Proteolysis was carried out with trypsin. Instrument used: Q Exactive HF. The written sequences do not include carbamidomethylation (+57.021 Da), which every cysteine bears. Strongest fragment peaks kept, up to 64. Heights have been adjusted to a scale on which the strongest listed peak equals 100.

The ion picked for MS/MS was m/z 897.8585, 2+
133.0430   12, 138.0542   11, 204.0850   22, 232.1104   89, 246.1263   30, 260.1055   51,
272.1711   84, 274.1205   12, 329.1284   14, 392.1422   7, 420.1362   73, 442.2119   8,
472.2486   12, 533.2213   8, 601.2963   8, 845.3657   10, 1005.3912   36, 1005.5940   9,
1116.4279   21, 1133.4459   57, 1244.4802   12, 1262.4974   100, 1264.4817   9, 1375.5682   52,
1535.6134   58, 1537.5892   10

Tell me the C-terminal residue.
The residue is arginine (R).

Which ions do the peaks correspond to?
272.17: y2 | 472.25: y4 | 601.30: y5 | 845.37: y7 | 1005.39: y8 | 1133.45: y9 | 1262.50: y10 | 1375.57: y11 | 1535.61: y12 | 260.11: b2 | 420.14: b3 | 533.22: b4 | 1116.43: y9-NH3 | 1244.48: y10-H2O | 133.04: a1 | 232.11: a2 | 392.14: a3 | 246.13: internal CI-CO | 274.12: internal CI

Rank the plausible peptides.
1. CVCIEQCDEEAEPR, 0.99

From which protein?
SPARC/Testican calcium-binding domain-containing protein (100120743, A0A7M7QVK5), residues 96 to 109.

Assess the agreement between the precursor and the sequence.
The error is +0.3 ppm relative to the theoretical m/z of 897.8582.